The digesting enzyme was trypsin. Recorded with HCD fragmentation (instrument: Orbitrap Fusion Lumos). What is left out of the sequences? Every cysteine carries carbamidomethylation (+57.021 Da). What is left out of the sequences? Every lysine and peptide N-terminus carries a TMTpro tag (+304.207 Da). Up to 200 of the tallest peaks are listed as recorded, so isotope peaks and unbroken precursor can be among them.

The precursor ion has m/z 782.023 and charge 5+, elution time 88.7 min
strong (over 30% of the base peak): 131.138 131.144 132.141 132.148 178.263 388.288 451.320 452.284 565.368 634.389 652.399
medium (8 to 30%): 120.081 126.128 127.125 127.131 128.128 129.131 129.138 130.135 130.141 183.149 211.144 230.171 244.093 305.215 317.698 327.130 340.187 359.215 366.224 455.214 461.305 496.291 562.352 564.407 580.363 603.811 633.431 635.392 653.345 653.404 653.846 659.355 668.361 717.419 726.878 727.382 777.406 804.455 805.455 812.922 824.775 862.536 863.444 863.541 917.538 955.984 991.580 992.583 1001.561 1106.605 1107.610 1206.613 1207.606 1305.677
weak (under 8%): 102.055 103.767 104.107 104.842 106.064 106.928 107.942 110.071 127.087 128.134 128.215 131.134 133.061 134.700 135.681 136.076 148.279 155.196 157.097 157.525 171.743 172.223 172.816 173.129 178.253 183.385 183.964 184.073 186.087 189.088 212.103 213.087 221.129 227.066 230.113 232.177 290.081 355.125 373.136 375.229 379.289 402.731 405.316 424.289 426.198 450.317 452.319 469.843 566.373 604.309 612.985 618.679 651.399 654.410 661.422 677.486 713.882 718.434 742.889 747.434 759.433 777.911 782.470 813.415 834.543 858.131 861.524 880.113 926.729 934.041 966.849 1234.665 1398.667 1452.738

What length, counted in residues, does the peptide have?
Residues: 26.

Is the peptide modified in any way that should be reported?
No, nothing to report.

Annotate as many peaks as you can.
451.320 [y1], 580.363 [y2], 717.419 [y3], 359.215 [y3²⁺], 804.455 [y4], 402.731 [y4²⁺], 917.538 [y5], 1206.613 [y7], 603.811 [y7²⁺], 1305.677 [y8], 653.345 [y8²⁺], 1452.738 [y9], 726.878 [y9²⁺], 777.406 [y10²⁺], 812.922 [y11²⁺], 863.444 [y12²⁺], 955.984 [y14²⁺], 824.775 [y16³⁺], 452.284 [b1], 565.368 [b2], 652.399 [b3], 862.536 [b5], 991.580 [b6], 1106.605 [b7], 1234.665 [b8], 934.041 [b11²⁺], 562.352 [y2-H2O], 634.389 [b3-H2O], 424.289 [a1], 834.543 [a5], 183.149 [internal PL-CO], 186.087 [internal GQ], 211.144 [internal PL], 212.103 [internal QT-H2O], 230.113 [internal QT], 244.093 [internal DQ], 290.081 [internal CE], 340.187 [internal PLE], 355.125 [internal EDQ-H2O], 373.136 [internal EDQ], 455.214 [internal PLED], 633.431 [internal TVK], 661.422 [internal VKE], 747.434 [internal KEGQ], 102.055 [E immonium], 110.071 [H immonium], 120.081 [F immonium], 305.215 [tag ion], 126.128 [reporter], 127.125 [reporter], 127.131 [reporter], 128.128 [reporter], 128.134 [reporter], 129.131 [reporter], 129.138 [reporter], 130.135 [reporter], 130.141 [reporter], 131.134 [reporter], 131.138 [reporter], 131.144 [reporter], 132.141 [reporter], 132.148 [reporter], 566.373 [b2 isotope], 604.309 [y7²⁺ isotope], 635.392 [b3-H2O isotope], 653.404 [b3 isotope], 653.846 [y8²⁺ isotope], 654.410 [b3 2nd isotope], 727.382 [y9²⁺ isotope], 777.911 [y10²⁺ isotope], 805.455 [y4 isotope], 863.541 [b5 isotope], 992.583 [b6 isotope], 1107.610 [b7 isotope], 1207.606 [y7 isotope]

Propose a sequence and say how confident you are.
  FISPLEDQTVKEGQTATFVCELSHEK - almost certain, 99%

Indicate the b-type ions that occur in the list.
b1, b2, b3, b5, b6, b7, b8 and b11.

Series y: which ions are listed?
y1, y2, y3, y4, y5, y7, y8, y9, y10, y11, y12, y14 and y16.